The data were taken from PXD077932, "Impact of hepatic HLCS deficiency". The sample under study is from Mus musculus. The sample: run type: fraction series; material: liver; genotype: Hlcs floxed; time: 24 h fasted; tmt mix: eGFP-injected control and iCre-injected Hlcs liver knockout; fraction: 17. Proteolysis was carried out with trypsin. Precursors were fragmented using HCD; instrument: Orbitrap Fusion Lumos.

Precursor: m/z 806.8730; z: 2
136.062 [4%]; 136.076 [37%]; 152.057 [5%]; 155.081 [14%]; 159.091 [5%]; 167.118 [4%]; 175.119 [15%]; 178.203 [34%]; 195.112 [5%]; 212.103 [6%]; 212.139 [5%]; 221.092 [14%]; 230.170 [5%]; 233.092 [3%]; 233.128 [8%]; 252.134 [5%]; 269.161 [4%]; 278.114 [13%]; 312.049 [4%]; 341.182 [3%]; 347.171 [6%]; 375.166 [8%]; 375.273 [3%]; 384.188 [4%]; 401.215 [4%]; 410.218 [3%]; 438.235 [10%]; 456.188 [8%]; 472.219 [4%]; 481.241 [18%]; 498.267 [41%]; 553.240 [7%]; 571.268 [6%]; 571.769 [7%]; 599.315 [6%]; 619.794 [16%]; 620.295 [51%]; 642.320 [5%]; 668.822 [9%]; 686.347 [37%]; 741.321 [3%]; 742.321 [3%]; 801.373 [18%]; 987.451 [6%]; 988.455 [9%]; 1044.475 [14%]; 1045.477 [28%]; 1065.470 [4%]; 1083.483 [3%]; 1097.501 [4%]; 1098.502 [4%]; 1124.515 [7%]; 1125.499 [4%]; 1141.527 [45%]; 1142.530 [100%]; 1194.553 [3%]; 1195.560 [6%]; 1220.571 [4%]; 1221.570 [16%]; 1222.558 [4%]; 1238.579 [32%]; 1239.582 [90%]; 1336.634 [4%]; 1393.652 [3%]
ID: YGGPPPGWDSTPPER [99%]
Matched intensity: 48%; From protein: APOBEC1 complementation factor (A1cf, Q5YD48); Organism: Mus musculus; Order taken from the database: Y1-G2, P13-E14
Explained peaks: 136.076 imm Y | 155.081 int GP | 159.091 imm W | 167.118 int PP-CO | 175.119 y1 | 195.112 int PP | 212.103 int GGP | 221.092 b2 | 252.134 int GPP | 278.114 b3 | 347.171 a4 | 375.166 b4 | 384.188 y3-NH3 | 401.215 y3 | 456.188 int PGWD | 472.219 b5 | 481.241 y4-NH3 | 498.267 y4 | 553.240 int PPGWD | 571.268 y10²⁺ | 571.769 y10²⁺ isotope | 599.315 y5 | 619.794 y11²⁺ | 686.347 y6 | 801.373 y7 | 987.451 y8 | 1044.475 y9 | 1141.527 y10 | 1220.571 y11-H2O | 1238.579 y11